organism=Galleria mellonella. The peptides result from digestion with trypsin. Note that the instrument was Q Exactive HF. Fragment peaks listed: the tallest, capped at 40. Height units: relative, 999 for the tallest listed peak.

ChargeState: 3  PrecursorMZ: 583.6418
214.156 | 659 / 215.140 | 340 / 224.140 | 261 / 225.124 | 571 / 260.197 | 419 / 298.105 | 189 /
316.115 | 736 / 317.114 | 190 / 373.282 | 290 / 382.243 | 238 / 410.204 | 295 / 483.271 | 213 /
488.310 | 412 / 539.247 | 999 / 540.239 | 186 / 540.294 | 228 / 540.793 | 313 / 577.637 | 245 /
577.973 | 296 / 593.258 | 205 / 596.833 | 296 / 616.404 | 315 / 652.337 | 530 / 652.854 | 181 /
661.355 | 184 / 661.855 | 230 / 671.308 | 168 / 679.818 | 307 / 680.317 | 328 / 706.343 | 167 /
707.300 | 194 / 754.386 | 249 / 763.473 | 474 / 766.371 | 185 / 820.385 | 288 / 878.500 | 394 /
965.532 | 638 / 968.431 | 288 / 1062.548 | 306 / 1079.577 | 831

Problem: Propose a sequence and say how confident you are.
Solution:
1. QLGEEINSDFKDILK, 99%

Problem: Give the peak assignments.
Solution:
- a2, 214.16
- b2-18, 224.14
- b2-17, 225.12
- y2, 260.20
- int. GEE-18, 298.11
- int. GEE, 316.12
- y3, 373.28
- y6^2+, 382.24
- b4-18, 410.20
- y8^2+, 483.27
- y4, 488.31
- b5-18, 539.25
- y9^2+, 540.29
- parent-18^3+, 577.64
- parent-18^3+ isotope, 577.97
- y10^2+, 596.83
- y5, 616.40
- b6-18, 652.34
- y11^2+, 661.36
- y11^2+ isotope, 661.86
- b12-18^2+, 679.82
- b12-18^2+ isotope, 680.32
- y13^2+, 754.39
- y6, 763.47
- b7-18, 766.37
- y7, 878.50
- y8, 965.53
- b9-18, 968.43
- y9-17, 1062.55
- y9, 1079.58

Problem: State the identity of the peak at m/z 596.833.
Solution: The peak at m/z 596.833 belongs to y10^2+, i.e. the last 10 residues (INSDFKDILK), charge 2+.